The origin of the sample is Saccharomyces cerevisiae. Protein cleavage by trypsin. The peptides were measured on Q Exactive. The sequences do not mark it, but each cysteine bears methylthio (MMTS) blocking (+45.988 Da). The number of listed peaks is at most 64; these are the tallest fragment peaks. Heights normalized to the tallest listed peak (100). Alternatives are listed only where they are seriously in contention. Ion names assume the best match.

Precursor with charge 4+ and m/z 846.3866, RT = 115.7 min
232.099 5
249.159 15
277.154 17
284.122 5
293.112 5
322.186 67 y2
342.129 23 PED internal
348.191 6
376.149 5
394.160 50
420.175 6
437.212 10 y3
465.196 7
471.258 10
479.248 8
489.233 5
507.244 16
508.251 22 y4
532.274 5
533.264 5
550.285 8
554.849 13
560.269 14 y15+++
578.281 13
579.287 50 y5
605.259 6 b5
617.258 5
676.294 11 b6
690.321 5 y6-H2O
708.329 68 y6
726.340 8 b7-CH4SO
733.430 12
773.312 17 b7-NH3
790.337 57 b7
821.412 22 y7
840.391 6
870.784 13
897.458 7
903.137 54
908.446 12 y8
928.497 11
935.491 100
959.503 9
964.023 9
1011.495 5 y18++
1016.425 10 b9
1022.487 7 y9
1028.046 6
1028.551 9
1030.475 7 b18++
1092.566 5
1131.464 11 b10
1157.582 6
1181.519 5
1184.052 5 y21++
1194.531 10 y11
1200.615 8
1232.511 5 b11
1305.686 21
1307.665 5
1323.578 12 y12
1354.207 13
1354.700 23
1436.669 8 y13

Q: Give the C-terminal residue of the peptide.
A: Arginine, R.

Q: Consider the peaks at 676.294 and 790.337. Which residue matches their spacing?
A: gap=114.043; residue=asparagine (N); residue mass=114.043

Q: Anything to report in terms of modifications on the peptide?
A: Yes. Modification entry: oxidation on M3.

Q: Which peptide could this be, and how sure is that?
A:
1. KAM[Oxidation]EEANPEDTEETLNKIEGDNSLEAADFR [almost certain]

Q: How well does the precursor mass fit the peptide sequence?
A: Since the calculated m/z is 846.3861, the error works out to +0.5 ppm.

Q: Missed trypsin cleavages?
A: Count: 2. Location: after K1 and K17.

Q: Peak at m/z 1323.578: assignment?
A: The m/z 1323.578 peak is y12, meaning the last 12 residues (EGDNSLEAADFR), charge 1+.